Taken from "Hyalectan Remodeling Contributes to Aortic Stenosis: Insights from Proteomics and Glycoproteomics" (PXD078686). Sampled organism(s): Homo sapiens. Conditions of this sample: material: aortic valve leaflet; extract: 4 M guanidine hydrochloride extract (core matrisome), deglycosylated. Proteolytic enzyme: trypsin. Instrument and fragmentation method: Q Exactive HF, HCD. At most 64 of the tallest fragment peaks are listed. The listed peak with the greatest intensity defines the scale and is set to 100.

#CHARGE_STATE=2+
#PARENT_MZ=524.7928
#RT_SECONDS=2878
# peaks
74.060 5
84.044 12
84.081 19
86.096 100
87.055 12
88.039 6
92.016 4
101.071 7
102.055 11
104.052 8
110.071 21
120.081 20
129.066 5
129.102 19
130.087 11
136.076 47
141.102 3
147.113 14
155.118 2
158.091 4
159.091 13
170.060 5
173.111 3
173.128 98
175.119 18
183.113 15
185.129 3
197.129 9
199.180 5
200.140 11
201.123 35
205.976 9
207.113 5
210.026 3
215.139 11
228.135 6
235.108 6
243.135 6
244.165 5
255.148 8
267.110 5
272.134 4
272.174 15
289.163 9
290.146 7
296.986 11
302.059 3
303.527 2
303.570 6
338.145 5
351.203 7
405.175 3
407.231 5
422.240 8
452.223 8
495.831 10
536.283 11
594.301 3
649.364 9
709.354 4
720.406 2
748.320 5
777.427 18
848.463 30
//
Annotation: 84.081 K-NH3 immonium, 86.096 L/I immonium, 87.055 N immonium, 101.071 internal AG-CO, 120.081 F immonium, 129.066 internal AG, 129.102 y1-H2O, 130.087 y1-NH3, 147.113 y1, 173.128 a2, 183.113 b2-H2O, 185.129 internal LA, 200.140 internal LN-CO, 201.123 b2, 228.135 internal LN, 244.165 a3, 351.203 y3, 422.240 y4, 536.283 y5, 649.364 y6, 720.406 y7, 777.427 y8, 848.463 y9
Best hit: SLAGALNAGFK
Est. probability: 99%
Molecular formula: C47H77N13O14 | Calculated monoisotopic mass: 1047.5713 Da | Mass error: -0.2 ppm | Matched intensity: 58% | Bonds covered: 8 of 10 | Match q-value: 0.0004 | Protein's organism: Homo sapiens | Specificity: one end was not made by the enzyme | Residues the ladder does not order: S1-L2, G9-F10